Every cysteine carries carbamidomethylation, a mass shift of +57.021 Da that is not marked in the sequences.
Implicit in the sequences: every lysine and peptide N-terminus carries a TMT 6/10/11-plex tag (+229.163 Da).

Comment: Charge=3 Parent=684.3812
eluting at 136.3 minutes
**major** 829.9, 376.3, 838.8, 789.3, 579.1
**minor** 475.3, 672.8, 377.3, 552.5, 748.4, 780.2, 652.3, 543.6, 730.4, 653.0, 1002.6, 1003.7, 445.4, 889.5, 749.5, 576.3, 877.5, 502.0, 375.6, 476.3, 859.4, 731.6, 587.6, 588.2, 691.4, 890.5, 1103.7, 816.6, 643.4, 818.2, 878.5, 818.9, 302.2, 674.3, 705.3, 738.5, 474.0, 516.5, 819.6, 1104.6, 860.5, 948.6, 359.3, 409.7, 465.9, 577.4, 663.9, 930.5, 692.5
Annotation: y1 (376.3), y3 (576.3), y4 (691.4), y5 (748.4), y6 (877.5), b6 (889.5), b7 (1002.6), b7(2+) (502.0), b8 (1103.7), b8(2+) (552.5), b10(2+) (652.3), b13(2+) (789.3), b14(2+) (838.8), y6-H2O (859.4), b9-H2O(2+) (579.1), b13-H2O(2+) (780.2), b14-H2O(2+) or b14-NH3(2+) (829.9), y1 M+1 (377.3), y3 M+1 (577.4), y4 M+1 (692.5), y5 M+1 (749.5), y6-H2O M+1 (860.5), y6 M+1 (878.5), b6 M+1 (890.5), b8 M+1 (1104.6)
Putative peptide: TGWMLALTAEGDTVK
ID confidence: 99%
Close rivals: n/a
Chemical formula: C86[13C]8H153N19[15N]2O27S
Calculated mass: 2050.1175 Da
Mass error: +2.1 ppm
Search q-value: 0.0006
From protein: E3 ubiquitin-protein ligase HERC2 (PAPYR_6903, A0ABQ8UH86)
Organism: Paratrimastix pyriformis
Residues whose order the peaks leave open: T1-A6

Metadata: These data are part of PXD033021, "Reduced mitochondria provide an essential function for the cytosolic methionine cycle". The origin of the sample is Paratrimastix pyriformis. Sample conditions: material: cells; tmt channels: differential centrifugation subcellular fractions (LOPIT). The protease here was trypsin. Measured on Orbitrap Fusion (CID). Expect fragment mass errors of up to 0.5 m/z.